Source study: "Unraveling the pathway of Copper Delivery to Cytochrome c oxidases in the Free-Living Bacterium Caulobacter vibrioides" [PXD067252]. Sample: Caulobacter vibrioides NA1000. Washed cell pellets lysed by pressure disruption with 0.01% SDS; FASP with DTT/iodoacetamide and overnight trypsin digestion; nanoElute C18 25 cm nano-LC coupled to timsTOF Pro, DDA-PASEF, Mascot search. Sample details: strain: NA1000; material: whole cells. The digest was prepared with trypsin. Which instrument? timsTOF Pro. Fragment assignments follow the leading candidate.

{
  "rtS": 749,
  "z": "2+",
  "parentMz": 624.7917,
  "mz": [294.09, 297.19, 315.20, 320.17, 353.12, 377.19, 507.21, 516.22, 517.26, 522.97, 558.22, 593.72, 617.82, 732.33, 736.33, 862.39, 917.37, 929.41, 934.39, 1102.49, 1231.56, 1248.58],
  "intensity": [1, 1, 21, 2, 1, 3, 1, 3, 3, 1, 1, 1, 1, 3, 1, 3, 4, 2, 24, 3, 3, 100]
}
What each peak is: {"315.20": "y3", "517.26": "y5", "929.41": "y9", "320.17": "b2", "377.19": "b3", "732.33": "b6", "934.39": "b8", "516.22": "b9^2+", "1102.49": "b10", "297.19": "y3-H2O", "917.37": "b8-NH3", "507.21": "b9-H2O^2+", "1248.58": "prec"}
Putative peptide: YRGHSMSDPAK
Probability correct: 0.99
Modifications: none | Molecular formula: C52H81N17O17S | Error: -2.3 ppm | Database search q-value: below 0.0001 | Precursor neutral mass: 1247.569 Da